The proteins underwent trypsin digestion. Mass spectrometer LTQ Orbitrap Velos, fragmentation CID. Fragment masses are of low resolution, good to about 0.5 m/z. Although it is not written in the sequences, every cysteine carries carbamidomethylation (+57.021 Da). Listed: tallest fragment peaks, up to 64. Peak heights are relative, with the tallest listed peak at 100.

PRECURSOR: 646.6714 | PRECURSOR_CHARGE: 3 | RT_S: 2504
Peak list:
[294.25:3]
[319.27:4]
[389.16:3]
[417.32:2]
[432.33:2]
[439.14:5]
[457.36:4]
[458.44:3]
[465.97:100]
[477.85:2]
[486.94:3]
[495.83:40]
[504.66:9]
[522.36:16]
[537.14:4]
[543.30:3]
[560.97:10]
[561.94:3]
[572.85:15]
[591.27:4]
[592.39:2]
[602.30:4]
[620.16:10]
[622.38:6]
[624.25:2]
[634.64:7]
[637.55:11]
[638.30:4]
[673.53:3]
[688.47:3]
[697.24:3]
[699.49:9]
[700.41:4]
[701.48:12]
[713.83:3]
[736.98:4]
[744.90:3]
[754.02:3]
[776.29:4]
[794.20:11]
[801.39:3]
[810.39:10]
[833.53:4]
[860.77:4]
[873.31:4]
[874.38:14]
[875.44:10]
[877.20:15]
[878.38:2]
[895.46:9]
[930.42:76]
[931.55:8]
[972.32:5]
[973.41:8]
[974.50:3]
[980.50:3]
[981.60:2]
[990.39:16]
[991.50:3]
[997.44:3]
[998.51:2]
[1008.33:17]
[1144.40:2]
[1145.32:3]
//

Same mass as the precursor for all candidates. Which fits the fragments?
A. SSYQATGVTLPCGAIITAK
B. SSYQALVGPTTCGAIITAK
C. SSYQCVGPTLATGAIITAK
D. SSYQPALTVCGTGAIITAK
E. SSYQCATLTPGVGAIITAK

A fits best.

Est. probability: 0.99
Labelled peaks: b4 or y9++ (465.97), b10-H2O++ (495.83), b10++ (504.66), y10++ (522.36), b5 (537.14), y11++ (572.85), b6-H2O (620.16), y12++ (622.38), b14++ (697.24), y14++ (701.48), y15++ (736.98), b8-H2O (776.29), b8 (794.20), b16++ (810.39), b17++ (860.77), b9-H2O (877.20), b9-H2O iso1 (878.38), y9 (930.42), y9 iso1 (931.55), b10-H2O (990.39), b10-H2O iso1 (991.50), b10 (1008.33)